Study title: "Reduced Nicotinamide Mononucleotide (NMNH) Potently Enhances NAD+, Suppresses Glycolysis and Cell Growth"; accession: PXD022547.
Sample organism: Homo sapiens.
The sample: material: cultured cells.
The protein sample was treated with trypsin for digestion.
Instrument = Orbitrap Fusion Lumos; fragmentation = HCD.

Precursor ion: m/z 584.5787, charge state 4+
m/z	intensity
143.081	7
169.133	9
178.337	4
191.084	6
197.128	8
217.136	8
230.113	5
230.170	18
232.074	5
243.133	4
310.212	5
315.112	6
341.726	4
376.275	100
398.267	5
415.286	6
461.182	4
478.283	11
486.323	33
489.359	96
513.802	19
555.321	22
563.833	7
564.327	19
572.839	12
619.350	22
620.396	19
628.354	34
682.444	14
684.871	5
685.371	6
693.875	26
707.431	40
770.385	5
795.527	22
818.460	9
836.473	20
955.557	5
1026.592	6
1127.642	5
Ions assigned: 169.133: internal PV-CO, 197.128: internal PV, 230.113: internal TQ, 230.170: intact tag, 232.074: internal C[Carbamidomethyl]A, 243.133: internal LE, 310.212: internal PVI, 341.726: b5++, 376.275: y1+, 398.267: b6++, 415.286: internal GK[TMT6plex], 461.182: internal C[Carbamidomethyl]ATQ, 478.283: b7++, 486.323: b3+, 489.359: y2+, 513.802: b8++, 555.321: b9-H2O++, 564.327: b9++, 619.350: b10-H2O++, 620.396: y3+, 628.354: b10++, 682.444: b5+, 684.871: b11-H2O++, 685.371: b11-H2O++ 13C, 693.875: b11++, 707.431: y4+, 795.527: b6+, 818.460: y5-H2O+, 836.473: y5+, 955.557: b7+, 1026.592: b8+, 1127.642: b9+
Likeliest peptide: AGK[TMT6plex]PVIC[Carbamidomethyl]ATQMLESMIK[TMT6plex]
Match confidence: 99%
PTMs: a TMT 6/10/11-plex tag on K3, carbamidomethylation on C7 and a TMT 6/10/11-plex tag on K17
Error: -0.9 ppm
Explained intensity: 92%
Cleavages seen: 13 of 16
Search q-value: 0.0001
Taxon: Homo sapiens
Stretches of unproven order: A1-K3, P4-V5